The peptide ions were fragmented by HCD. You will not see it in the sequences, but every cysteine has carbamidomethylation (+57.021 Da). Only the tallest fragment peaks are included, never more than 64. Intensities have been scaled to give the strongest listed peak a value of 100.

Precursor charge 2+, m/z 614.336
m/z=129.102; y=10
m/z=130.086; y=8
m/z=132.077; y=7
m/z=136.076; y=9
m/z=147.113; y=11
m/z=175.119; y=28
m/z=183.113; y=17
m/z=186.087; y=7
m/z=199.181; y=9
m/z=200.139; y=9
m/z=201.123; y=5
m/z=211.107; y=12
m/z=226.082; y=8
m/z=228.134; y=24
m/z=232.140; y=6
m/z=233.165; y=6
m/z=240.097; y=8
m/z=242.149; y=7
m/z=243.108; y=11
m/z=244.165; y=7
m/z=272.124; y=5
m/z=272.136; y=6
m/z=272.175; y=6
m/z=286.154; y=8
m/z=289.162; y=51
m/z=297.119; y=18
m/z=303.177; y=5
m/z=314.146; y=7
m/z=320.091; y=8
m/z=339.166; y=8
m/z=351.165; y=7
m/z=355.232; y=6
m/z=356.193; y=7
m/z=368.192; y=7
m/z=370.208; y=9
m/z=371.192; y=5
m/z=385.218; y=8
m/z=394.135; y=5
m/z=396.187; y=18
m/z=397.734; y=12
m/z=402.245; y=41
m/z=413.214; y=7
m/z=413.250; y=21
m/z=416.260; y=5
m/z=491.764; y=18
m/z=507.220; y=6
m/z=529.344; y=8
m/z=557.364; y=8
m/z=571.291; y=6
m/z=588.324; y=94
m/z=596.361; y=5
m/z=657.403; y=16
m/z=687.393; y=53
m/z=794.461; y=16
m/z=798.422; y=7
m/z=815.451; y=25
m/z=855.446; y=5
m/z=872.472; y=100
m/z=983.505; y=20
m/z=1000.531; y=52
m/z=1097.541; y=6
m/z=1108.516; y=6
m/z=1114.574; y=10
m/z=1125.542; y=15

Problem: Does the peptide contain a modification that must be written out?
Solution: No, none to report.

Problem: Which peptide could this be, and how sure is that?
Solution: LNQGQVWIGGR
Confidence: 0.99
Other contenders: none close

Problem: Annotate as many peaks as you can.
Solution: 175.119 (y1) | 186.087 (int(QG)) | 200.139 (a2) | 211.107 (b2-NH3) | 228.134 (b2) | 232.140 (y2) | 243.108 (int(NQ)) | 272.136 (y3-NH3) | 286.154 (y5-NH3²⁺) | 289.162 (y3) | 314.146 (int(QGQ)) | 339.166 (b3-NH3) | 356.193 (b3) | 385.218 (y4-NH3) | 396.187 (b4-NH3) | 402.245 (y4) | 413.214 (b4) | 588.324 (y5) | 687.393 (y6) | 798.422 (y7-NH3) | 815.451 (y7) | 855.446 (y8-NH3) | 872.472 (y8) | 983.505 (y9-NH3) | 1000.531 (y9) | 1097.541 (y10-NH3) | 1114.574 (y10)

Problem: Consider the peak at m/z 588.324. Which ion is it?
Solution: m/z 588.324, ion y5, the last 5 residues (WIGGR), charge 1+.

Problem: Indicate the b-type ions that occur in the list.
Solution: b2, b3 and b4.

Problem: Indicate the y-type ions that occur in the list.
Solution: y1, y2, y3, y4, y5, y6, y7, y8, y9 and y10.

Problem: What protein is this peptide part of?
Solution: Bone marrow proteoglycan (PRG2, P13727), residues 152 to 162.